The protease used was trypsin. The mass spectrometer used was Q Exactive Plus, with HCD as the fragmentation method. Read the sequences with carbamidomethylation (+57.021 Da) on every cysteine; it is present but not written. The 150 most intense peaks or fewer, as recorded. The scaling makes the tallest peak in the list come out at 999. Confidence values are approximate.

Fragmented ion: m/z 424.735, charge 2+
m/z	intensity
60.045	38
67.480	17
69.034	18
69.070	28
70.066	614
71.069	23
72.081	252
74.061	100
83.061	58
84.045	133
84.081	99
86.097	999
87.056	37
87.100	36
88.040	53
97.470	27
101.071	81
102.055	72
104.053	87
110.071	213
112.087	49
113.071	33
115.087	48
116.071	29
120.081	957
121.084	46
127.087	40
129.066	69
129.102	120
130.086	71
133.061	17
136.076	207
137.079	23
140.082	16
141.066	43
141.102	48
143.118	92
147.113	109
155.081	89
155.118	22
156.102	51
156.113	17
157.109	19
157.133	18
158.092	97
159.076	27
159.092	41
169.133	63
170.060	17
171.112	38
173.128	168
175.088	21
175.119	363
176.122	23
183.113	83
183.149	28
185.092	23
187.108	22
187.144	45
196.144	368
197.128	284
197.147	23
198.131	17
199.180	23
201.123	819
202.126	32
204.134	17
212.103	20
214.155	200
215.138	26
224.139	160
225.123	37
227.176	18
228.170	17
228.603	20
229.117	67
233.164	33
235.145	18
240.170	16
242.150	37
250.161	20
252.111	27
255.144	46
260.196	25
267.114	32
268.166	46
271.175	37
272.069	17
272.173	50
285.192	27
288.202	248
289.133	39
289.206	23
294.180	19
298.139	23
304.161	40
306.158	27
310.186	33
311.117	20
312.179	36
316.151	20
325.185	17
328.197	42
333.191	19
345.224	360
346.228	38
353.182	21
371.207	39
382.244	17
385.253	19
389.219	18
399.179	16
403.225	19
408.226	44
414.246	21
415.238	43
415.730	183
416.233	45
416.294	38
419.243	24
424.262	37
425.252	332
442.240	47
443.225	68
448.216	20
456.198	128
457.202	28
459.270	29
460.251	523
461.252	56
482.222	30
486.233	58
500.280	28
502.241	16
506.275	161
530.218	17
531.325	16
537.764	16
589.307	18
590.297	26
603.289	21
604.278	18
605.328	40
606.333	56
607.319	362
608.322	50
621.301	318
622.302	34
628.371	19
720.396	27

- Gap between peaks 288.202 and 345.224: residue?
  Observed 57.022, residue mass 57.021, matched to glycine (G).

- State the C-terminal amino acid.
  Arginine, written R.

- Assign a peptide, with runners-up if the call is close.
  QLFN(+0.98)GLR
Estimated probability: 99%

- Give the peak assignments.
  84.045 is immonium Q-NH3, 86.097 is immonium L/I, 87.100 is immonium L/I M+1, 101.071 is a1, 112.087 is immonium R-NH3, 120.081 is immonium F, 121.084 is immonium F M+1, 143.118 is GL-CO internal, 157.109 is y1-H2O, 158.092 is y1-NH3, 171.112 is GL internal, 175.119 is y1, 176.122 is y1 M+1, 214.155 is a2, 224.139 is b2-H2O, 225.123 is b2-NH3, 242.150 is b2, 271.175 is y2-NH3, 288.202 is y2, 289.206 is y2 M+1, 304.161 is y5++, 328.197 is y3-NH3, 345.224 is y3, 346.228 is y3 M+1, 371.207 is b3-H2O, 389.219 is b3, 415.730 is p-H2O++, 416.233 is p-H2O++ M+1, 442.240 is y4-H2O, 443.225 is y4-NH3, 460.251 is y4, 461.252 is y4 M+1, 486.233 is b4-H2O, 590.297 is y5-NH3, 607.319 is y5, 608.322 is y5 M+1, 720.396 is y6

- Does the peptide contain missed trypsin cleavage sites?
  Count: 0.

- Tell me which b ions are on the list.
  b2 and b3.

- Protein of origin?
  Protein SCAI (Scai, Q8C8N2), residues 71 to 77.